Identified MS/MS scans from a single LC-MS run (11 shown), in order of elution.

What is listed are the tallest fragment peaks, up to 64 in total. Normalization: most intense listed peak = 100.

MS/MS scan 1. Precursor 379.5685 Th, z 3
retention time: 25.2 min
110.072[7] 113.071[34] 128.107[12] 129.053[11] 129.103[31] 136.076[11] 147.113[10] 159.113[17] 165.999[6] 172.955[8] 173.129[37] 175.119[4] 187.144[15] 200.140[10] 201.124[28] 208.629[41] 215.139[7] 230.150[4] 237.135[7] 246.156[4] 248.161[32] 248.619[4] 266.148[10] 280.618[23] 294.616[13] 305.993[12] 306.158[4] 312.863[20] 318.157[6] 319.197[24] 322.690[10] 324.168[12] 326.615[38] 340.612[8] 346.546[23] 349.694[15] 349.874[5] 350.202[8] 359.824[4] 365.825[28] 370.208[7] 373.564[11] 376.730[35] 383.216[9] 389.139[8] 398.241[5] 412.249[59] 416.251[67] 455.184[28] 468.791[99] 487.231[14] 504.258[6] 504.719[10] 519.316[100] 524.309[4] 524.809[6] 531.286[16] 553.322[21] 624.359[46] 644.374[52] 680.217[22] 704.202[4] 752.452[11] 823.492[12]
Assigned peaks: 175.12 = y1 +R; 246.16 = y2 +A; 383.22 = y3 +H; 553.32 = y5 +GI; 624.36 = y6 +A; 752.45 = y7 +K; 376.73 = y7²⁺; 823.49 = y8 +A; 412.25 = y8²⁺; 468.79 = y9²⁺ +I; 312.86 = y9³⁺; 519.32 = y10²⁺ +T; 346.55 = y10³⁺; 201.12 = b2 +VT; 173.13 = a2; 373.56 = parent-H2O³⁺; 110.07 = imm(H)
Top hit: VTIAKAGIHAR (near certain)
Precursor mass error: +1.0 ppm | Share of listed intensity explained: 42% | Backbone bonds with an ion: 9 of 10

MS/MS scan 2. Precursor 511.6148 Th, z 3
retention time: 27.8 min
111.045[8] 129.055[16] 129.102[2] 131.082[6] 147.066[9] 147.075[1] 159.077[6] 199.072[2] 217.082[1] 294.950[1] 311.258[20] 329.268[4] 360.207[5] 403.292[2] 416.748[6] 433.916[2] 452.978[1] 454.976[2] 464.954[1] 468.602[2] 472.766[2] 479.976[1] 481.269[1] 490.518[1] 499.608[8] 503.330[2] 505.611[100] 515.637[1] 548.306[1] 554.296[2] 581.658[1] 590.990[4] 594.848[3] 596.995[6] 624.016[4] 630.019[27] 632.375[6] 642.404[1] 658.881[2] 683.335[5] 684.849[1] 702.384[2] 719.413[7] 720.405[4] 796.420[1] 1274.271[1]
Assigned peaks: 503.33 = y4; 632.38 = y5 +E; 719.41 = y6 +S; 360.21 = y6²⁺; 416.75 = y7²⁺ +L; 481.27 = y8²⁺ +E; 594.85 = y10²⁺ +KV; 658.88 = y11²⁺ +Q; 468.60 = y12³⁺ +S; 217.08 = b2 +ES; 129.10 = y1-H2O; 199.07 = b2-H2O; 554.30 = b5-H2O; 683.34 = b6-H2O; 796.42 = b7-H2O; 505.61 = parent-H2O³⁺
Top hit: ESQKVELSESRLK (near certain)
Precursor mass error: +1.3 ppm | Share of listed intensity explained: 50% | Backbone bonds with an ion: 8 of 12

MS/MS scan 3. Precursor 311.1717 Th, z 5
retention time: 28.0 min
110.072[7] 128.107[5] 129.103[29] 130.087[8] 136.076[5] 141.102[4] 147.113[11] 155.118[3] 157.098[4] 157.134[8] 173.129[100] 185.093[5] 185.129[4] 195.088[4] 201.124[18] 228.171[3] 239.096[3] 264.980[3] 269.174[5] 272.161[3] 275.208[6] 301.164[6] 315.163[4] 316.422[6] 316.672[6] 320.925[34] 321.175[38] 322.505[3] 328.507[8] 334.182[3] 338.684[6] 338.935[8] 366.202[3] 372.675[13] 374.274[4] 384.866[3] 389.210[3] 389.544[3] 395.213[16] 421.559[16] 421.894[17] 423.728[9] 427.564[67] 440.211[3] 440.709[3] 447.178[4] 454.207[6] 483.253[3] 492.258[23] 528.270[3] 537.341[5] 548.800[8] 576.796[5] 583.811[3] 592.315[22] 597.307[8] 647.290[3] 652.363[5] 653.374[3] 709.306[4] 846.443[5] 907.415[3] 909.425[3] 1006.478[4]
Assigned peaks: 147.11 = y1 +K; 275.21 = y2 +K; 374.27 = y3 +V; 537.34 = y4 +Y; 269.17 = y4²⁺; 652.36 = y5 +D; 395.21 = y6²⁺ +H; 846.44 = y7 +G; 423.73 = y7²⁺; 492.26 = y8²⁺ +H; 328.51 = y8³⁺; 548.80 = y9²⁺ +I; 366.20 = y9³⁺; 592.32 = y10²⁺ +S; 427.56 = y11³⁺ +P; 201.12 = b2 +SL; 272.16 = b3 +A; 129.10 = y1-H2O; 130.09 = y1-NH3; 483.25 = y8-H2O²⁺; 173.13 = a2; 157.10 = int PS-CO; 157.13 = int LA-CO; 185.09 = int PS; 185.13 = int LA; 195.09 = int HG; 228.17 = int VK; 110.07 = imm(H); 136.08 = imm(Y)
Top hit: SLAPSIHGHDYVKK (near certain)
Precursor mass error: +1.0 ppm | Share of listed intensity explained: 62% | Backbone bonds with an ion: 12 of 13

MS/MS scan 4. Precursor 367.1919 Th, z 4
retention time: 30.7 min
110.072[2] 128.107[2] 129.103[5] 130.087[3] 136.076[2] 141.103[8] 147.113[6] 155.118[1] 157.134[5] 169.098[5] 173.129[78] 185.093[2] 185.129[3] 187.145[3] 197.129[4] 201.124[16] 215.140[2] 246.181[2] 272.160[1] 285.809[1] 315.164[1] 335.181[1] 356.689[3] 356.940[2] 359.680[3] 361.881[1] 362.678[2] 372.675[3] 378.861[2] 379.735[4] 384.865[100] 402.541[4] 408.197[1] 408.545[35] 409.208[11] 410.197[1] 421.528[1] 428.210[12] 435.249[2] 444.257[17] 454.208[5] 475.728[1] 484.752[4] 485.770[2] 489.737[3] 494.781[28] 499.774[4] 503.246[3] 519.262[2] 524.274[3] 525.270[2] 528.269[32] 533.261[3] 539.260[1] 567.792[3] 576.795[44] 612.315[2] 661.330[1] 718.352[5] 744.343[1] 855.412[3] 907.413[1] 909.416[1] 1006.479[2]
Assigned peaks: 147.11 = y1 +K; 246.18 = y2 +V; 524.27 = y4 +DY; 661.33 = y5 +H; 718.35 = y6 +G; 359.68 = y6²⁺; 855.41 = y7 +H; 428.21 = y7²⁺; 285.81 = y7³⁺; 484.75 = y8²⁺ +I; 528.27 = y9²⁺ +S; 576.80 = y10²⁺ +P; 384.87 = y10³⁺; 612.32 = y11²⁺ +A; 408.55 = y11³⁺; 129.10 = y1-H2O; 130.09 = y1-NH3; 519.26 = y9-H2O²⁺; 567.79 = y10-H2O²⁺; 215.14 = a2; 141.10 = int AP-CO; 157.13 = int LA-CO; 169.10 = int AP; 173.13 = int SI-CO; 185.09 = int PS; 185.13 = int LA; 201.12 = int SI; 110.07 = imm(H); 136.08 = imm(Y)
Top hit: [+42.0106]-SLAPSIHGHDYVK (near certain)
Precursor mass error: +1.6 ppm | Share of listed intensity explained: 76% | Backbone bonds with an ion: 10 of 12

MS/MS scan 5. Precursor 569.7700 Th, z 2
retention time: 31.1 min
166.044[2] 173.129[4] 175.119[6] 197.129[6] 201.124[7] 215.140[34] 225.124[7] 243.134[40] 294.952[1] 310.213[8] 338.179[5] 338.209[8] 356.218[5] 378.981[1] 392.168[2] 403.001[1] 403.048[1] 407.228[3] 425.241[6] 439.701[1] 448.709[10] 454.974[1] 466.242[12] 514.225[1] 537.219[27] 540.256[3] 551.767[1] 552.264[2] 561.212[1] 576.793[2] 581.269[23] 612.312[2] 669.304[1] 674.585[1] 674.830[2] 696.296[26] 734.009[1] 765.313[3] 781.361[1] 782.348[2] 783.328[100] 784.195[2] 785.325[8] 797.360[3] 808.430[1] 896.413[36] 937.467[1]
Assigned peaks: 175.12 = y1 +R; 338.18 = y2 +Y; 466.24 = y3 +Q; 581.27 = y4 +N[+0.9840]; 696.30 = y5 +D; 783.33 = y6 +S; 392.17 = y6²⁺; 896.41 = y7 +I; 448.71 = y7²⁺; 243.13 = b2 +EL; 356.22 = b3 +I; 765.31 = y6-H2O; 439.70 = y7-H2O²⁺; 225.12 = b2-H2O; 338.21 = b3-H2O; 425.24 = b4-H2O; 215.14 = a2; 173.13 = int IS-CO; 201.12 = int IS
Top hit: ELISDN[+0.9840]QYR (very likely)
Precursor mass error: -4.2 ppm | Share of listed intensity explained: 79% | Backbone bonds with an ion: 7 of 8

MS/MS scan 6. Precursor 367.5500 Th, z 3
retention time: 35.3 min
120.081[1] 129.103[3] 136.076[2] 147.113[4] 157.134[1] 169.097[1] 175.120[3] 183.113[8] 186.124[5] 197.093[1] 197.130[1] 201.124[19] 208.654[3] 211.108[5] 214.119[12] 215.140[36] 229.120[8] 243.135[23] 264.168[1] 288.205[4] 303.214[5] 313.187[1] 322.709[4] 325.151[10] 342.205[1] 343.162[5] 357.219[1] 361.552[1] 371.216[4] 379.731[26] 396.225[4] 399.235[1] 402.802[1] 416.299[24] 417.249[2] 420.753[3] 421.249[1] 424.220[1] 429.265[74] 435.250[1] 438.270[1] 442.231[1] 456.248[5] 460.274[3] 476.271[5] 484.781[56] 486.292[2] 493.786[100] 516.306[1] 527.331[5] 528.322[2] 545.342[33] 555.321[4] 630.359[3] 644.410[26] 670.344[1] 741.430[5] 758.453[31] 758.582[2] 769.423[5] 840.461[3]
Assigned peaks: 147.11 = y1 +K; 303.21 = y2 +R; 416.30 = y3 +L; 208.65 = y3²⁺; 545.34 = y4 +E; 644.41 = y5 +V; 322.71 = y5²⁺; 758.45 = y6 +N; 379.73 = y6²⁺; 429.27 = y7²⁺ +V; 493.79 = y8²⁺ +E; 243.14 = b2 +IE; 342.21 = b3 +V; 456.25 = b4 +N; 555.32 = b5 +V; 129.10 = y1-H2O; 527.33 = y4-H2O; 264.17 = y4-H2O²⁺; 741.43 = y6-NH3; 371.22 = y6-NH3²⁺; 420.75 = y7-NH3²⁺; 484.78 = y8-H2O²⁺; 215.14 = a2; 186.12 = int VN-CO; 201.12 = int EV-CO; 211.11 = int EV-H2O; 214.12 = int VN; 229.12 = int EV; 313.19 = int VNV; 325.15 = int EVN-H2O; 343.16 = int EVN; 399.24 = int ELR; 442.23 = int EVNV
Top hit: IEVNVELRK via the M+1 peak (very likely)
Share of listed intensity explained: 89% | Backbone bonds with an ion: 8 of 8

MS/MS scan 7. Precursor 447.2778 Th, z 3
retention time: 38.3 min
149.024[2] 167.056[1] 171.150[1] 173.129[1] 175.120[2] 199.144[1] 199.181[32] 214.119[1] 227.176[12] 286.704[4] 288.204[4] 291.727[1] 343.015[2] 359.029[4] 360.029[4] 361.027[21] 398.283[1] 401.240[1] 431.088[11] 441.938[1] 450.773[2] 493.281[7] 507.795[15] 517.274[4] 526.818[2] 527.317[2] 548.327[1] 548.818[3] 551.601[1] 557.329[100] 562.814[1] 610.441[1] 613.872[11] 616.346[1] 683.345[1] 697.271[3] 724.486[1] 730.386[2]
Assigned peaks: 286.70 = y4²⁺; 401.24 = y6²⁺ +ND; 450.77 = y7²⁺ +V; 507.80 = y8²⁺ +N; 557.33 = y9²⁺ +V; 613.87 = y10²⁺ +I; 227.18 = b2 +LI; 548.33 = y9-H2O²⁺; 548.82 = y9-NH3²⁺; 199.18 = a2; 214.12 = int VN
Top hit: LIVNVNDLRRK (near certain)
Precursor mass error: +1.5 ppm | Share of listed intensity explained: 68% | Backbone bonds with an ion: 6 of 10

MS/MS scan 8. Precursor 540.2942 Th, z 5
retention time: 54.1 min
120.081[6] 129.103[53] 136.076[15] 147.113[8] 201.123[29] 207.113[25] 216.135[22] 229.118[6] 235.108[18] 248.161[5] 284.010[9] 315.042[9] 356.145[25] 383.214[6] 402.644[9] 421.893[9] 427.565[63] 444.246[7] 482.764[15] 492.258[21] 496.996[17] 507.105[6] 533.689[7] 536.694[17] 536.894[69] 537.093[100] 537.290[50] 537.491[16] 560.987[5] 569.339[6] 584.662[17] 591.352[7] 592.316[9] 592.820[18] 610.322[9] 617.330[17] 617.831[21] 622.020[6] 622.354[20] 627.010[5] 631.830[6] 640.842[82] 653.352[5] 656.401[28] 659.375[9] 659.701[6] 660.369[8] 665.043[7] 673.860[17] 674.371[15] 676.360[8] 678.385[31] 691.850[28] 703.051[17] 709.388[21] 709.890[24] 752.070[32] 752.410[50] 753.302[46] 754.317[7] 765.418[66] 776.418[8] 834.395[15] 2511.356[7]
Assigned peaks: 147.11 = y1 +K; 492.26 = y8²⁺; 592.32 = y10²⁺ +SI; 640.84 = y11²⁺ +P; 427.57 = y11³⁺; 676.36 = y12²⁺ +A; 776.42 = y14²⁺ +SL; 622.02 = y17³⁺ +LAK; 703.05 = y19³⁺ +DQ; 752.07 = y20³⁺ +F; 216.14 = b2 +SK; 444.25 = b4 +DI; 834.40 = b7 +FDQ; 617.33 = b11²⁺; 709.39 = b13²⁺ +LA; 129.10 = y1-H2O; 631.83 = y11-H2O²⁺; 536.69 = parent-H2O⁵⁺; 536.89 = parent-NH3⁵⁺; 120.08 = imm(F); 136.08 = imm(Y); 537.09 = parent-NH3⁵⁺ iso1; 537.29 = parent-NH3⁵⁺ iso2; 537.49 = parent-NH3⁵⁺ iso3; 617.83 = b11²⁺ iso1; 709.89 = b13²⁺ iso1; 752.41 = y20³⁺ iso1
Top hit: SKDIFDQLAKSLAPSIHGHDYVKK (very likely)
Precursor mass error: +2.2 ppm | Share of listed intensity explained: 58% | Backbone bonds with an ion: 11 of 23

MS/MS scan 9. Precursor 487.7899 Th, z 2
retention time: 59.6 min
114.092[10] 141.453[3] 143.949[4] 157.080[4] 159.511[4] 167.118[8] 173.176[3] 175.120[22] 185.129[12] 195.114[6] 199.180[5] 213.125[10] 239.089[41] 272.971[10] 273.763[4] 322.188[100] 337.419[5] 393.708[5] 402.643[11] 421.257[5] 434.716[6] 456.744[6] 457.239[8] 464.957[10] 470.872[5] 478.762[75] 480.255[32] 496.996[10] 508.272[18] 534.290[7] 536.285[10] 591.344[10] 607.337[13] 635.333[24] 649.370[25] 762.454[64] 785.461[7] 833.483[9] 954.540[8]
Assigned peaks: 175.12 = y1 +R; 322.19 = y2 +F; 421.26 = y3 +V; 536.29 = y4 +D; 649.37 = y5 +L; 762.45 = y6 +L; 213.13 = b2 +[+42.0106]-VA; 195.11 = b2-H2O; 114.09 = a1; 185.13 = a2
Top hit: [+42.0106]-VALLDVFR (near certain)
Precursor mass error: +5.7 ppm | Share of listed intensity explained: 43% | Backbone bonds with an ion: 6 of 7

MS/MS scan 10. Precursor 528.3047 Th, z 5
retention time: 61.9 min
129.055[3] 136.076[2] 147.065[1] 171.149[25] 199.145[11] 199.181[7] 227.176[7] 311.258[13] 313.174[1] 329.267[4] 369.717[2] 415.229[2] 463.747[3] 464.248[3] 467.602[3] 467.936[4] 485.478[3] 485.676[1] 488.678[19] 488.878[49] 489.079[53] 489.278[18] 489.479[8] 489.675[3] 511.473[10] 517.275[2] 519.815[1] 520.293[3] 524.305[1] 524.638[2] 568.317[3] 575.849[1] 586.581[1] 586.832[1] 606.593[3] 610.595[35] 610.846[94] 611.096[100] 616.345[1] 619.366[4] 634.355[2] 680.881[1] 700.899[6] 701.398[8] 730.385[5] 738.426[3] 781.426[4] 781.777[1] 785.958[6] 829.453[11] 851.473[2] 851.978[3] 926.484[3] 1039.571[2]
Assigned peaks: 464.25 = y4; 634.36 = y6 +GL; 781.43 = y7 +F; 575.85 = y10²⁺ +IKK; 467.60 = y12³⁺ +YS; 785.96 = y14²⁺ +GI; 524.31 = y14³⁺; 851.47 = y15²⁺ +M; 488.68 = y22⁵⁺; 199.15 = b2 +VV; 619.37 = b12²⁺; 700.90 = b13²⁺ +Y; 616.35 = y6-H2O; 610.85 = b12-NH3²⁺; 171.15 = a2; 136.08 = imm(Y); 467.94 = y12³⁺ iso1; 488.88 = y22⁵⁺ iso1; 489.08 = y22⁵⁺ iso2; 489.28 = y22⁵⁺ iso3; 524.64 = y14³⁺ iso1; 701.40 = b13²⁺ iso1; 851.98 = y15²⁺ iso1
Top hit: VVPGNRVTIMGIYSIKKFGLTTSR (very likely)
Precursor mass error: +1.3 ppm | Share of listed intensity explained: 57% | Backbone bonds with an ion: 9 of 23

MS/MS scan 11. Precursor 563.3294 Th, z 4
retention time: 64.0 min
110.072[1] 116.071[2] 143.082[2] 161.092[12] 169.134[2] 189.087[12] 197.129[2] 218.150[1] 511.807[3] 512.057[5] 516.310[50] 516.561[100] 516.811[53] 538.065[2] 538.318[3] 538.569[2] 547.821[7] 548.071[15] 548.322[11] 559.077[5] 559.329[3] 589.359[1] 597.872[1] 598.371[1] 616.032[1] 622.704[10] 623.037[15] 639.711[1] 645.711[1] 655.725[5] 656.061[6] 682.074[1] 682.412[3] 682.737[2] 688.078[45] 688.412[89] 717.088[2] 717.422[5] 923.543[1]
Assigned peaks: 218.15 = y2 +AK; 597.87 = y11²⁺; 622.70 = y17³⁺; 655.73 = y18³⁺ +V; 688.08 = y19³⁺ +P; 516.31 = y19⁴⁺; 717.09 = y20³⁺ +S; 538.07 = y20⁴⁺; 189.09 = b2 +TS; 589.36 = y11-NH3²⁺; 161.09 = a2; 559.08 = parent-NH3⁴⁺; 110.07 = imm(H); 516.56 = y19⁴⁺ iso1; 516.81 = y19⁴⁺ iso2; 538.32 = y20⁴⁺ iso1; 538.57 = y20⁴⁺ iso2; 559.33 = parent-NH3⁴⁺ iso1; 598.37 = y11²⁺ iso1; 623.04 = y17³⁺ iso1; 656.06 = y18³⁺ iso1; 688.41 = y19³⁺ iso1; 717.42 = y20³⁺ iso1
Top hit: TSPVTARTLETLIRLATAHAK (very likely)
Precursor mass error: +1.3 ppm | Share of listed intensity explained: 87% | Backbone bonds with an ion: 6 of 20

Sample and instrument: The sample derives from Homo sapiens. Digestion enzyme: trypsin. Dissociation method: HCD.